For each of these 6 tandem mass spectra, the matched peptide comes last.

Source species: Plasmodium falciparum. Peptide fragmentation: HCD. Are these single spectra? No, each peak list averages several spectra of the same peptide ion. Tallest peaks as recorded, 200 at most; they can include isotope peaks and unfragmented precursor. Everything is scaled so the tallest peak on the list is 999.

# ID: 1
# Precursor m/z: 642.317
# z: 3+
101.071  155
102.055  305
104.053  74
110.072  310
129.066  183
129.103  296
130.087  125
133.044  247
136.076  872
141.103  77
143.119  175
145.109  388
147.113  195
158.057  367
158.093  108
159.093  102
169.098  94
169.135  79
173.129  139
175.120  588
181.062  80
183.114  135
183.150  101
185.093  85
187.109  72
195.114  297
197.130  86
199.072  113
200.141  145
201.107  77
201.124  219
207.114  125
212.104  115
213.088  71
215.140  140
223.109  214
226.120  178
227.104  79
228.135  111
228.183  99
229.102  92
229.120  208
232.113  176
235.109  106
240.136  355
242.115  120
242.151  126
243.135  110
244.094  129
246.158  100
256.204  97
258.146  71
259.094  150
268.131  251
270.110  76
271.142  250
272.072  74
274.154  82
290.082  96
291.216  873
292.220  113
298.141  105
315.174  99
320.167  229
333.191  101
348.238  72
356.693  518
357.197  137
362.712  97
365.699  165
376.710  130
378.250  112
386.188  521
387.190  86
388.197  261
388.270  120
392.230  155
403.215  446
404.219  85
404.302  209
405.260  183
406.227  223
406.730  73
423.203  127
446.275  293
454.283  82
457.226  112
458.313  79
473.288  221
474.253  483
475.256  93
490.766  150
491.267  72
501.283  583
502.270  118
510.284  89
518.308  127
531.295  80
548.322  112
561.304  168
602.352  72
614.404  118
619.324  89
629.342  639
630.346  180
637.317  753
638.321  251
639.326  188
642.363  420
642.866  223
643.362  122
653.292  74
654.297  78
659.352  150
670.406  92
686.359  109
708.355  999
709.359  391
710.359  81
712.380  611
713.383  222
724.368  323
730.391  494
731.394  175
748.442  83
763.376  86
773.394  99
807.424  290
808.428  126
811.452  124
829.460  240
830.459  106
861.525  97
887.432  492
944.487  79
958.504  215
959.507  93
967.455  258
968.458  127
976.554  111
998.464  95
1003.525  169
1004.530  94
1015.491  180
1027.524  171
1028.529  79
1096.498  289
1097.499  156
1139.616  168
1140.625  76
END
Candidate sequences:
#1 [+144.1021]-EGGLQTVEC[+57.0215]VAYAPMR, almost certain, 99%
Molecular formula: C79[13C]3H133N22[15N]O26S2
Calculated mass: 1923.9305 Da
Order not shown by the fragments: P14-M15
Interpreted peaks:
m/z 101.071: Imm-Q
m/z 102.055: Imm-E
m/z 104.053: Imm-M
m/z 133.044: Imm-C(cam)
m/z 136.076: Imm-Y
m/z 145.109: intact tag
m/z 158.093: y1-NH3
m/z 175.120: y1
m/z 228.135: int. GGL
m/z 229.120: y4-NH3²⁺
m/z 246.158: a1
m/z 274.154: b1
m/z 386.188: y3-NH3
m/z 387.190: y3-NH3 iso1
m/z 388.197: b3
m/z 403.215: y3
m/z 404.219: y3 iso1
m/z 457.226: y4-NH3
m/z 473.288: a4
m/z 474.253: y4
m/z 475.256: y4 iso1
m/z 501.283: b4
m/z 629.342: b5
m/z 630.346: b5 iso1
m/z 637.317: y5
m/z 638.321: y5 iso1
m/z 639.326: y5 iso2
m/z 708.355: y6
m/z 709.359: y6 iso1
m/z 710.359: y6 iso2
m/z 712.380: b6-H2O
m/z 713.383: b6-H2O iso1
m/z 730.391: b6
m/z 731.394: b6 iso1
m/z 807.424: y7
m/z 808.428: y7 iso1
m/z 811.452: b7-H2O
m/z 829.460: b7
m/z 830.459: b7 iso1
m/z 958.504: b8
m/z 959.507: b8 iso1
m/z 967.455: y8
m/z 968.458: y8 iso1
m/z 1096.498: y9
m/z 1097.499: y9 iso1

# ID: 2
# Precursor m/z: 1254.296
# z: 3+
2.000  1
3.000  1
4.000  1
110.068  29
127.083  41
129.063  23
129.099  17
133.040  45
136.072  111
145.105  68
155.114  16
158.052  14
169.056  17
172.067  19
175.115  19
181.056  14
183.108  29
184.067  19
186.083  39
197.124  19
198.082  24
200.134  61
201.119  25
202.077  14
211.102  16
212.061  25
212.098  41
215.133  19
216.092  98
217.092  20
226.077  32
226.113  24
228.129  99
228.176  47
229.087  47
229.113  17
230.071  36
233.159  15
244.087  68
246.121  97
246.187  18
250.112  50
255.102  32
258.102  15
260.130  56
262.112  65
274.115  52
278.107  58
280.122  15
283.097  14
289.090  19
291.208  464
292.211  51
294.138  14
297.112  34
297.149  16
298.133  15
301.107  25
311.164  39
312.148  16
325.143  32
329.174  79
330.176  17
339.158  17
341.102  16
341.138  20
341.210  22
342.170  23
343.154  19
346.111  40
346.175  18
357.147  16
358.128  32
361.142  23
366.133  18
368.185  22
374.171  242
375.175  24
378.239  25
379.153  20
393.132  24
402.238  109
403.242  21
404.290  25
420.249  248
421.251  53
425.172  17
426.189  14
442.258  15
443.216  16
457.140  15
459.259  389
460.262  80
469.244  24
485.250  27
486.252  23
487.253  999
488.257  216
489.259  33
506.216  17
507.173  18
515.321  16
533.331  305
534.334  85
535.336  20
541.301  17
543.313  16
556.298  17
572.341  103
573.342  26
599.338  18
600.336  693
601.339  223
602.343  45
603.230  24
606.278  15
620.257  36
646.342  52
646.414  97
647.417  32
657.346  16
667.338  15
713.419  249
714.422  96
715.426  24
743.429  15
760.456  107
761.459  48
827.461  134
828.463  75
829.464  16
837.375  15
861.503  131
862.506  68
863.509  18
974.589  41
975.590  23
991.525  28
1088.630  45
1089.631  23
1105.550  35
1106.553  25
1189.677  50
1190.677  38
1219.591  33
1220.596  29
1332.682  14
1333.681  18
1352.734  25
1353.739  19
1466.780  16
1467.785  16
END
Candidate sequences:
#1 [+144.1021]-DNLIINYDNLNNEGQC[+57.0215]IFNYTNLTNILEK[+144.1021], almost certain, 99%
Molecular formula: C159[13C]6H258N42[15N]2O54S
Calculated mass: 3759.8658 Da
Order not shown by the fragments: Y7-D8, N11-F18
Interpreted peaks:
m/z 133.040: Imm-C(cam)
m/z 136.072: Imm-Y
m/z 145.105: intact tag
m/z 186.083: int. GQ
m/z 197.124: int. LT-H2O
m/z 198.082: int. TN-H2O
m/z 200.134: int. NL-CO
m/z 202.077: int. DN-CO
m/z 215.133: int. LT
m/z 216.092: int. TN
m/z 217.092: int. TN iso1
m/z 226.077: int. NE-H2O
m/z 228.129: int. NL
m/z 229.087: int. NN
m/z 230.071: int. DN
m/z 244.087: int. NE
m/z 246.121: int. C[+57.0215]I-CO
m/z 250.112: int. NY-CO
m/z 260.130: b1
m/z 262.112: int. FN
m/z 274.115: int. C[+57.0215]I
m/z 278.107: int. NY
m/z 283.097: int. NEG-H2O
m/z 289.090: int. QC[+57.0215]
m/z 291.208: y1
m/z 292.211: y1 iso1
m/z 301.107: int. NEG
m/z 311.164: int. TNL-H2O
m/z 329.174: int. TNL
m/z 330.176: int. TNL iso1
m/z 341.210: int. NLI
m/z 342.170: int. NLN
m/z 343.154: int. DNL
m/z 346.111: int. GQC[+57.0215]
m/z 346.175: a2
m/z 357.147: b2-NH3
m/z 358.128: int. NNE
m/z 361.142: int. NYT-H2O
m/z 374.171: b2
m/z 375.175: b2 iso1
m/z 379.153: int. NYT
m/z 393.132: int. NYD
m/z 402.238: y2-H2O
m/z 403.242: y2-H2O iso1
m/z 420.249: y2
m/z 421.251: y2 iso1
m/z 425.172: int. FNY
m/z 442.258: int. LTNI
m/z 443.216: int. NLTN
m/z 459.259: a3
m/z 460.262: a3 iso1
m/z 469.244: b3-H2O
m/z 487.253: b3
m/z 488.257: b3 iso1
m/z 489.259: b3 iso2
m/z 506.216: int. INYD
m/z 507.173: int. NYDN
m/z 515.321: y3-H2O
m/z 533.331: y3
m/z 534.334: y3 iso1
m/z 535.336: y3 iso2
m/z 572.341: a4
m/z 573.342: a4 iso1
m/z 600.336: b4
m/z 601.339: b4 iso1
m/z 602.343: b4 iso2
m/z 646.414: y4
m/z 647.417: y4 iso1
m/z 713.419: b5
m/z 714.422: b5 iso1
m/z 715.426: b5 iso2
m/z 743.429: y5-NH3
m/z 760.456: y5
m/z 761.459: y5 iso1
m/z 827.461: b6
m/z 828.463: b6 iso1
m/z 829.464: b6 iso2
m/z 861.503: y6
m/z 862.506: y6 iso1
m/z 863.509: y6 iso2
m/z 974.589: y7
m/z 975.590: y7 iso1
m/z 1088.630: y8
m/z 1089.631: y8 iso1
m/z 1105.550: b8
m/z 1106.553: b8 iso1
m/z 1189.677: y9
m/z 1190.677: y9 iso1
m/z 1219.591: b9
m/z 1220.596: b9 iso1
m/z 1332.682: b10
m/z 1333.681: b10 iso1
m/z 1352.734: y10
m/z 1353.739: y10 iso1
m/z 1466.780: y11
m/z 1467.785: y11 iso1

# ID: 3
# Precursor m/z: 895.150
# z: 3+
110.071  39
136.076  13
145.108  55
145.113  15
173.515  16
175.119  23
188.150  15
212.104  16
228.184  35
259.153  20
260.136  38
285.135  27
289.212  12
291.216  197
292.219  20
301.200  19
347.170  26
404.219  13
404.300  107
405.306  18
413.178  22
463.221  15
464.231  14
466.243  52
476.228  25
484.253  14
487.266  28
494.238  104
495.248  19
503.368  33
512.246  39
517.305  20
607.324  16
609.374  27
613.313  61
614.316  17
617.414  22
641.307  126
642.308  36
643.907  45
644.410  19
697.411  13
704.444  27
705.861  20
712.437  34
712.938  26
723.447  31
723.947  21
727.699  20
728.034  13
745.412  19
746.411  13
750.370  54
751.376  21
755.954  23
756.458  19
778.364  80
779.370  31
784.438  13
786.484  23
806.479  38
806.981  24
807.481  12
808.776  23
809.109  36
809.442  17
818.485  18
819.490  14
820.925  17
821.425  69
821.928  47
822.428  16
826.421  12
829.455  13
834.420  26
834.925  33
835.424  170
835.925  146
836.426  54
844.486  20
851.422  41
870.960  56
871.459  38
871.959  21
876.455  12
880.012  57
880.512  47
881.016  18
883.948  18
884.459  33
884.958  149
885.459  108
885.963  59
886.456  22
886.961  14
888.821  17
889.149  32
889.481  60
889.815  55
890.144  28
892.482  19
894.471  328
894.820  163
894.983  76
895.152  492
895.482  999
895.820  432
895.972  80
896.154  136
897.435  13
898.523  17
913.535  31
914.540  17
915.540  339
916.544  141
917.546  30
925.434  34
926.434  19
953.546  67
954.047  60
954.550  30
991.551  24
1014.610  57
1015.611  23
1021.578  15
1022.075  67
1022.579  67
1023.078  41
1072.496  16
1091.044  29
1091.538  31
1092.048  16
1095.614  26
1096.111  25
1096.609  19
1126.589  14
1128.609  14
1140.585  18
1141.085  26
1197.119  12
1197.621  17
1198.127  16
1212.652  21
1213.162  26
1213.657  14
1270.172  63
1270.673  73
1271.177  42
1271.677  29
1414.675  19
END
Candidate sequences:
#1 [+144.1021]-DSFFHFFTSHK[+144.1021]VPNSNVIK[+144.1021], almost certain, 99%
Molecular formula: C118[13C]9H187N30[15N]3O31
Calculated mass: 2682.4284 Da
Order not shown by the fragments: none
Interpreted peaks:
m/z 110.071: Imm-H
m/z 145.108: intact tag
m/z 212.104: int. PN
m/z 260.136: b1
m/z 285.135: int. FH
m/z 291.216: y1
m/z 292.219: y1 iso1
m/z 347.170: b2
m/z 404.300: y2
m/z 405.306: y2 iso1
m/z 413.178: int. PNSN
m/z 463.221: b6²⁺
m/z 466.243: a3
m/z 476.228: b3-H2O
m/z 494.238: b3
m/z 495.248: b3 iso1
m/z 503.368: y3
m/z 512.246: int. PNSNV
m/z 613.313: a4
m/z 614.316: a4 iso1
m/z 617.414: y4
m/z 641.307: b4
m/z 642.308: b4 iso1
m/z 643.907: y9²⁺
m/z 644.410: y9²⁺ iso1
m/z 704.444: y5
m/z 712.437: y10²⁺
m/z 712.938: y10²⁺ iso1
m/z 750.370: a5
m/z 751.376: a5 iso1
m/z 755.954: y11²⁺
m/z 756.458: y11²⁺ iso1
m/z 778.364: b5
m/z 779.370: b5 iso1
m/z 806.479: y12²⁺
m/z 806.981: y12²⁺ iso1
m/z 807.481: y12²⁺ iso2
m/z 808.776: y18³⁺
m/z 809.109: y18³⁺ iso1
m/z 809.442: y18³⁺ iso2
m/z 818.485: y6
m/z 819.490: y6 iso1
m/z 826.421: b11-H2O²⁺
m/z 835.424: b11²⁺
m/z 835.925: b11²⁺ iso1
m/z 836.426: b11²⁺ iso2
m/z 880.012: y13²⁺
m/z 880.512: y13²⁺ iso1
m/z 881.016: y13²⁺ iso2
m/z 884.958: b12²⁺
m/z 885.459: b12²⁺ iso1
m/z 885.963: b12²⁺ iso2
m/z 886.456: b12²⁺ iso3
m/z 889.149: parent-H2O³⁺
m/z 889.481: parent-NH3³⁺
m/z 889.815: parent-NH3³⁺ iso1
m/z 890.144: parent-NH3³⁺ iso2
m/z 895.152: parent³⁺
m/z 895.482: parent³⁺ iso1
m/z 895.820: parent³⁺ iso2
m/z 896.154: parent³⁺ iso3
m/z 897.435: a6
m/z 898.523: y7-NH3
m/z 915.540: y7
m/z 916.544: y7 iso1
m/z 917.546: y7 iso2
m/z 925.434: b6
m/z 926.434: b6 iso1
m/z 953.546: y14²⁺
m/z 954.047: y14²⁺ iso1
m/z 954.550: y14²⁺ iso2
m/z 1014.610: y8
m/z 1015.611: y8 iso1
m/z 1022.075: y15²⁺
m/z 1022.579: y15²⁺ iso1
m/z 1023.078: y15²⁺ iso2
m/z 1072.496: b7
m/z 1091.044: b16²⁺
m/z 1091.538: b16²⁺ iso1
m/z 1092.048: b16²⁺ iso2
m/z 1095.614: y16²⁺
m/z 1096.111: y16²⁺ iso1
m/z 1096.609: y16²⁺ iso2
m/z 1140.585: b17²⁺
m/z 1141.085: b17²⁺ iso1
m/z 1197.119: b18²⁺
m/z 1197.621: b18²⁺ iso1
m/z 1198.127: b18²⁺ iso2
m/z 1212.652: y18²⁺
m/z 1213.162: y18²⁺ iso1
m/z 1213.657: y18²⁺ iso2

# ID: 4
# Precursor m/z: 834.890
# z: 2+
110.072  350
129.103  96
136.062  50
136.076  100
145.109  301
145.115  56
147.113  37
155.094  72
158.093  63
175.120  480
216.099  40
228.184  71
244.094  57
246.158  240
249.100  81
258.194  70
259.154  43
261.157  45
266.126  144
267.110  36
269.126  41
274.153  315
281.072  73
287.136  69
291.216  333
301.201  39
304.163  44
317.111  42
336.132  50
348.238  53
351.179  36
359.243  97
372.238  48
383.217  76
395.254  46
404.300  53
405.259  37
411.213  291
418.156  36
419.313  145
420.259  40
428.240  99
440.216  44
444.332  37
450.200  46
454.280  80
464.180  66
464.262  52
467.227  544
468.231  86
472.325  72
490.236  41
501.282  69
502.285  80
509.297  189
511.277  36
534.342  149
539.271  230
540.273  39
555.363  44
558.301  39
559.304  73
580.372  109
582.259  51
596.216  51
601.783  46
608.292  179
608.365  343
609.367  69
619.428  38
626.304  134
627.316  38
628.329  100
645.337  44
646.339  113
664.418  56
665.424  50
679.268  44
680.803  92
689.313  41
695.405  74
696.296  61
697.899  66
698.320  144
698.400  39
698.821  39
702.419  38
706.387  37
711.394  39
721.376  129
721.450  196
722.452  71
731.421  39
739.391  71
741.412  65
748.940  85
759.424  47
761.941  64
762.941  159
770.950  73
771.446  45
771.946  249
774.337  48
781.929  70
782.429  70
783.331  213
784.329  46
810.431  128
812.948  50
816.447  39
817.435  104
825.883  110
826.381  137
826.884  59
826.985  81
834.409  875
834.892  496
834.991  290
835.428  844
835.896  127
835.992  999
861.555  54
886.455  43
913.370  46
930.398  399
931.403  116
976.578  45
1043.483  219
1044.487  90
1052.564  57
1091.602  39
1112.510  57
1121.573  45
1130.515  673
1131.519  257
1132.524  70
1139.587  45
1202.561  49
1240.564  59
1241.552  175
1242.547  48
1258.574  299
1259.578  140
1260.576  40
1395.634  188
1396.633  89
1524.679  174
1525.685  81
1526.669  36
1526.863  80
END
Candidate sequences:
#1 [+144.1021]-EHQSIFSNDYER, almost certain, 99%
Molecular formula: C69[13C]3H105N20[15N]O25
Calculated mass: 1667.7661 Da
Order not shown by the fragments: none
Interpreted peaks:
m/z 110.072: Imm-H
m/z 136.076: Imm-Y
m/z 145.109: intact tag
m/z 158.093: y1-NH3
m/z 175.120: y1
m/z 216.099: int. QS
m/z 246.158: a1
m/z 261.157: int. IF
m/z 266.126: int. HQ
m/z 274.153: b1
m/z 287.136: y2-NH3
m/z 304.163: y2
m/z 317.111: int. SND
m/z 383.217: a2
m/z 411.213: b2
m/z 450.200: y3-NH3
m/z 464.180: int. FSND
m/z 467.227: y3
m/z 468.231: y3 iso1
m/z 511.277: a3
m/z 539.271: b3
m/z 540.273: b3 iso1
m/z 582.259: y4
m/z 601.783: b9²⁺
m/z 608.292: b4-H2O
m/z 626.304: b4
m/z 627.316: b4 iso1
m/z 679.268: y5-NH3
m/z 689.313: y11-H2O²⁺
m/z 696.296: y5
m/z 698.320: y11²⁺
m/z 698.821: y11²⁺ iso1
m/z 711.394: a5
m/z 721.376: b5-H2O
m/z 739.391: b5
m/z 783.331: y6
m/z 784.329: y6 iso1
m/z 825.883: parent-H2O²⁺
m/z 826.381: parent-NH3²⁺
m/z 826.884: parent-NH3²⁺ iso1
m/z 834.892: parent²⁺
m/z 886.455: b6
m/z 913.370: y7-NH3
m/z 930.398: y7
m/z 931.403: y7 iso1
m/z 1043.483: y8
m/z 1044.487: y8 iso1
m/z 1112.510: y9-H2O
m/z 1130.515: y9
m/z 1131.519: y9 iso1
m/z 1132.524: y9 iso2
m/z 1202.561: b9
m/z 1240.564: y10-H2O
m/z 1241.552: y10-NH3
m/z 1242.547: y10-NH3 iso1
m/z 1258.574: y10
m/z 1259.578: y10 iso1
m/z 1260.576: y10 iso2
m/z 1395.634: y11
m/z 1396.633: y11 iso1

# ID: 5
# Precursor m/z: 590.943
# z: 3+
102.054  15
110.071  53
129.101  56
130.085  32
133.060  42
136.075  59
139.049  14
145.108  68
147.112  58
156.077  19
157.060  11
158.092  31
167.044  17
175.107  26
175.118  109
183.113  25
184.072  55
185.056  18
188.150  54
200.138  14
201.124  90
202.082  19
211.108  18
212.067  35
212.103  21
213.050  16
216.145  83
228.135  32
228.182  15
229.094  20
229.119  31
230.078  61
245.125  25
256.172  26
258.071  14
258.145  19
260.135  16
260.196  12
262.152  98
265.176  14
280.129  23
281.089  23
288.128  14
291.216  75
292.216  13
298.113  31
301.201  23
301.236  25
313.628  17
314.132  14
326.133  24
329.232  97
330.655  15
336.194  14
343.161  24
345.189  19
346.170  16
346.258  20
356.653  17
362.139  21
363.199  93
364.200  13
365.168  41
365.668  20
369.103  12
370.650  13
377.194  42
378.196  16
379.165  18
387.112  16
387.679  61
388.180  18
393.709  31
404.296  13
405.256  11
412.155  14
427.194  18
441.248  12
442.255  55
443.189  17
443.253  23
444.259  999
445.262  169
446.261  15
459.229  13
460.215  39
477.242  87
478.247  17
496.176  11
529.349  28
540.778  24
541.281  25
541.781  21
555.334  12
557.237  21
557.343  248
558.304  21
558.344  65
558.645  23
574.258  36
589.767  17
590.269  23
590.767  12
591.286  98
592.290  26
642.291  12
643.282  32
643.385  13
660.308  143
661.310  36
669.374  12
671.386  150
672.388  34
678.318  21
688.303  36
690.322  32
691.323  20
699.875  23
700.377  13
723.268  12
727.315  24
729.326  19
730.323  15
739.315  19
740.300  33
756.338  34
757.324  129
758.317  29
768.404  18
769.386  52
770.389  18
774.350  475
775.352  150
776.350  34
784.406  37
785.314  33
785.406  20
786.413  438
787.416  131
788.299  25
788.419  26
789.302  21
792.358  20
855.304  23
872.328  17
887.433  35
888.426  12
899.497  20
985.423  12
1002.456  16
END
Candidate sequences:
#1 [+144.1021]-ALDINDLNS[+79.9663]NNTSR, almost certain, 99%
Molecular formula: C65[13C]3H116N22[15N]O30P
Calculated mass: 1769.8067 Da
Order not shown by the fragments: N8-N10
Interpreted peaks:
m/z 145.108: intact tag
m/z 158.092: y1-NH3
m/z 175.118: y1
m/z 188.150: a1
m/z 200.138: int. IN-CO
m/z 201.124: int. LD-CO
m/z 202.082: int. ND-CO
m/z 216.145: b1
m/z 228.135: int. IN
m/z 229.094: int. NN
m/z 229.119: int. LD
m/z 230.078: int. ND
m/z 245.125: y2-NH3
m/z 262.152: y2
m/z 301.236: a2
m/z 329.232: b2
m/z 330.655: y6-H3PO4²⁺
m/z 343.161: int. DIN
m/z 345.189: y3-H2O
m/z 346.170: y3-NH3
m/z 363.199: y3
m/z 364.200: y3 iso1
m/z 387.679: y7-H3PO4²⁺
m/z 388.180: y7-H3PO4²⁺ iso1
m/z 443.189: y11³⁺
m/z 444.259: b3
m/z 445.262: b3 iso1
m/z 446.261: b3 iso2
m/z 459.229: y4-H2O
m/z 460.215: y4-NH3
m/z 477.242: y4
m/z 478.247: y4 iso1
m/z 529.349: a4
m/z 557.343: b4
m/z 558.344: b4 iso1
m/z 574.258: y5-NH3
m/z 643.385: a5
m/z 660.308: y6-H3PO4
m/z 661.310: y6-H3PO4 iso1
m/z 671.386: b5
m/z 672.388: b5 iso1
m/z 768.404: b6-H2O
m/z 769.386: b6-NH3
m/z 770.389: b6-NH3 iso1
m/z 774.350: y7-H3PO4
m/z 775.352: y7-H3PO4 iso1
m/z 776.350: y7-H3PO4 iso2
m/z 786.413: b6
m/z 787.416: b6 iso1
m/z 788.419: b6 iso2
m/z 855.304: y7-NH3
m/z 872.328: y7
m/z 887.433: y8-H3PO4
m/z 888.426: y8-H3PO4 iso1
m/z 899.497: b7
m/z 1002.456: y9-H3PO4

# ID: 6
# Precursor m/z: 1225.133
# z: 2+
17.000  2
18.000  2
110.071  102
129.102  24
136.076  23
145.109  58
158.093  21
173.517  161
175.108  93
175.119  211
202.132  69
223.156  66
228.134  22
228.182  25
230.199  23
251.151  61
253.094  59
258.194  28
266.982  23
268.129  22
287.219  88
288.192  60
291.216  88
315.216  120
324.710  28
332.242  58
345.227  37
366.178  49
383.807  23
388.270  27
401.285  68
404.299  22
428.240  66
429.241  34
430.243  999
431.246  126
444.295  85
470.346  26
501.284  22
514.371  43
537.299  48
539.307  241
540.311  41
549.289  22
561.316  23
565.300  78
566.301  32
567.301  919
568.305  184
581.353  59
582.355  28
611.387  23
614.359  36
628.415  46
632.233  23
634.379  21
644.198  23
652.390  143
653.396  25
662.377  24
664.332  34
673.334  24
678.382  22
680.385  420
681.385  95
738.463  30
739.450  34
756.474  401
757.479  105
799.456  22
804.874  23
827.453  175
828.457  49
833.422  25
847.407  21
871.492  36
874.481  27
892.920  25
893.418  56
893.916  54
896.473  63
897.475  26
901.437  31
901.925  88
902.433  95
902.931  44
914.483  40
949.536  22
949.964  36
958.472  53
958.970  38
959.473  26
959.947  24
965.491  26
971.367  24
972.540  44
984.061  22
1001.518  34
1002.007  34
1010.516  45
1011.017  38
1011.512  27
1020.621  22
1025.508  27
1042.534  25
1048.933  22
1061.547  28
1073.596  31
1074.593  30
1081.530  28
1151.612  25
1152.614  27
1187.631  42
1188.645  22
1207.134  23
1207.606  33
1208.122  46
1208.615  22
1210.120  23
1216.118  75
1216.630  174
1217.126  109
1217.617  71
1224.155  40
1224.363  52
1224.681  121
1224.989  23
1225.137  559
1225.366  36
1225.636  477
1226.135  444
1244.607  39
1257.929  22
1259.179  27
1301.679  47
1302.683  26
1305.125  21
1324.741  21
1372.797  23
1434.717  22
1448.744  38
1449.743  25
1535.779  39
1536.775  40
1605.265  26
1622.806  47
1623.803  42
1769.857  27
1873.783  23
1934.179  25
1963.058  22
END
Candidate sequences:
#1 [+144.1021]-GIDHIFSSFNNTTDQNILLR, almost certain, 99%
Molecular formula: C105[13C]3H169N30[15N]O34
Calculated mass: 2448.2519 Da
Order not shown by the fragments: none
Interpreted peaks:
m/z 110.071: Imm-H
m/z 145.109: intact tag
m/z 158.093: y1-NH3
m/z 175.119: y1
m/z 202.132: b1
m/z 223.156: int. HI-CO
m/z 228.134: int. NI
m/z 251.151: int. HI
m/z 253.094: int. DH
m/z 287.219: a2
m/z 315.216: b2
m/z 366.178: int. IDH
m/z 401.285: y3
m/z 430.243: b3
m/z 431.246: b3 iso1
m/z 514.371: y4
m/z 539.307: a4
m/z 540.311: a4 iso1
m/z 549.289: b4-H2O
m/z 567.301: b4
m/z 568.305: b4 iso1
m/z 611.387: y5-NH3
m/z 628.415: y5
m/z 652.390: a5
m/z 653.396: a5 iso1
m/z 662.377: b5-H2O
m/z 680.385: b5
m/z 681.385: b5 iso1
m/z 739.450: y6-NH3
m/z 756.474: y6
m/z 757.479: y6 iso1
m/z 799.456: a6
m/z 827.453: b6
m/z 828.457: b6 iso1
m/z 847.407: b14²⁺
m/z 871.492: y7
m/z 896.473: b7-H2O
m/z 897.475: b7-H2O iso1
m/z 914.483: b7
m/z 959.947: b16-NH3²⁺
m/z 972.540: y8
m/z 1001.518: b8
m/z 1010.516: y17²⁺
m/z 1011.017: y17²⁺ iso1
m/z 1011.512: y17²⁺ iso2
m/z 1073.596: y9
m/z 1074.593: y9 iso1
m/z 1081.530: b18²⁺
m/z 1187.631: y10
m/z 1188.645: y10 iso1
m/z 1216.118: parent-H2O²⁺
m/z 1216.630: parent-NH3²⁺
m/z 1217.126: parent-NH3²⁺ iso1
m/z 1217.617: parent-NH3²⁺ iso2
m/z 1225.137: parent²⁺
m/z 1225.636: parent²⁺ iso1
m/z 1226.135: parent²⁺ iso2
m/z 1244.607: b10-H2O
m/z 1301.679: y11
m/z 1302.683: y11 iso1
m/z 1448.744: y12
m/z 1449.743: y12 iso1
m/z 1535.779: y13
m/z 1536.775: y13 iso1
m/z 1622.806: y14
m/z 1623.803: y14 iso1
m/z 1769.857: y15